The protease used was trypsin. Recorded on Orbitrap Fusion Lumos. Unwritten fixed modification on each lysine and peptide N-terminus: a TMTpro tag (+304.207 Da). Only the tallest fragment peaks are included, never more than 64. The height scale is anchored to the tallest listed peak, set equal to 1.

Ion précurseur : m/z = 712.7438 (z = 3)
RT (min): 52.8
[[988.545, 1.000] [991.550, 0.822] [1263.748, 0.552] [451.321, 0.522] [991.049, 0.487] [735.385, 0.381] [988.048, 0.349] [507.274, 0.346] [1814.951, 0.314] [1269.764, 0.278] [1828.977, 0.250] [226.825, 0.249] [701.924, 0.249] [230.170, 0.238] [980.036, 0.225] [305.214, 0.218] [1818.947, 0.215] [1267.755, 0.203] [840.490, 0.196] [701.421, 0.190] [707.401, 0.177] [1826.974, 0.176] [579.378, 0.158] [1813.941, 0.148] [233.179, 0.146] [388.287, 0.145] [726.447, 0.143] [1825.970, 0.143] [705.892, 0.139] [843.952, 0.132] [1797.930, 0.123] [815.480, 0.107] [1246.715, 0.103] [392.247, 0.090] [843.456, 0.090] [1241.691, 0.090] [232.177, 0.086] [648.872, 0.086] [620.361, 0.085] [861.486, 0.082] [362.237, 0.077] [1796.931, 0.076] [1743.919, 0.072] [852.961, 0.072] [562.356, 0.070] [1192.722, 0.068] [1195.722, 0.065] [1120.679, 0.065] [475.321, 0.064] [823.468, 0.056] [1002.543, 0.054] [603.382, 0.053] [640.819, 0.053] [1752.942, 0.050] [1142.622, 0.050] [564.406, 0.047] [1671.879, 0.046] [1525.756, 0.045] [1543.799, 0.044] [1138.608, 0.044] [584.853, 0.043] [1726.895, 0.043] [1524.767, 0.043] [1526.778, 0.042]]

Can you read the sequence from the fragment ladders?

The neutral mass calculated from the precursor m/z 712.7438 and charge 3+ is 2135.210 Da.

For the y series, read from the C-terminus and start from water plus a proton (19.018):
y1 451.321: +432.303 = K(+304.21)
y2 579.378: +128.057 = Q
y3 726.447: +147.069 = F
y4 840.490: +114.043 = N
Last y -> MH+ (whole peptide): 1295.73 = an unread stretch

The b ladder begins at 1.007 (a proton) and is read from the N-terminus:
b1 392.247: +391.240 = S with the terminal +304.21
b2 507.274: +115.027 = D
b3 620.361: +113.087 = L/I
b4 735.385: +115.024 = D

From b 735.385, y 840.490 and the neutral mass: 561.35 = possibly E + K(+304.21)

Partial sequence: SDLD[gap 561.35]NFQK. Mass does not tell L from I, so L stands for either.

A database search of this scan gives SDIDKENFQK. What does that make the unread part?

The gap of 561.35 is K[+304.2071]E, calculated 561.345.
Calculated mass 2135.204 Da; observed 2135.210 Da.

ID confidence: confident, 99%
Peaks accounted for:
y1 451.321
y2 579.378
y3 726.447
y4 840.490
y6^2 701.421
y8^2 815.480
b1 392.247
b2 507.274
b3 620.361
b4 735.385
b6^2 648.872
b7^2 705.892
b9^2 843.456
y2-NH3 562.356
y4-NH3 823.468
intact tag 305.214
y6^2+i 701.924
b9^2+i 843.952